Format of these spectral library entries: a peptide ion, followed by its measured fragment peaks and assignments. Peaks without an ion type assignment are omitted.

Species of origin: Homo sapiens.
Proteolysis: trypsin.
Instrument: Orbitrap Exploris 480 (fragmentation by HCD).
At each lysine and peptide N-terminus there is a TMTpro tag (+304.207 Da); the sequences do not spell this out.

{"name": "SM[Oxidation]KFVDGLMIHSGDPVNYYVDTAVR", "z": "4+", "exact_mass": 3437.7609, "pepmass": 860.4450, "x": [110.071, 120.081, 136.076, 158.093, 175.119, 305.214, 397.148, 446.272, 486.296, 660.367, 695.386, 751.931, 817.453, 817.951, 823.432, 986.490, 1100.539, 1296.660, 1468.715, 1555.739], "relInt": [999, 473, 484, 73, 469, 465, 120, 237, 69, 79, 106, 177, 67, 82, 73, 99, 172, 576, 126, 127], "ann": ["Imm-H", "Imm-F", "Imm-Y", "y1-NH3", "y1", "intact tag", "int(HSGD)", "y4", "b3++", "y6", "b7++", "b8++", "b9++", "b9++ iso1", "y7", "y8", "y9", "y11", "y13", "y14"]}
Match probability: 99%

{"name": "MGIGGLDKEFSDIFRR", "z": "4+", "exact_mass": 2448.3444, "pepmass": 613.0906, "x": [112.087, 120.081, 157.109, 158.093, 175.119, 296.190, 305.215, 408.260, 436.255, 461.262, 470.753, 493.276, 574.345, 578.366, 591.372, 606.361, 663.382, 682.392, 689.376, 720.404, 776.407, 922.498, 923.472, 929.998, 940.502, 948.517, 1007.556, 1052.519], "relInt": [125, 999, 45, 64, 631, 213, 184, 68, 336, 52, 49, 273, 75, 39, 129, 82, 47, 86, 43, 146, 68, 36, 57, 36, 41, 53, 30, 45], "ann": ["Imm-R-NH3", "Imm-F", "y1-H2O", "y1-NH3", "y1", "y4++", "intact tag", "a1", "b1", "y3-NH3", "y7++", "b2", "y4-NH3", "a3", "y4", "b3", "b4", "b8-NH3++", "y5-NH3", "b5", "y6-NH3", "y13++", "y7-NH3", "b12++", "y7", "b7", "y15++", "y8-NH3"]}
Match probability: 99%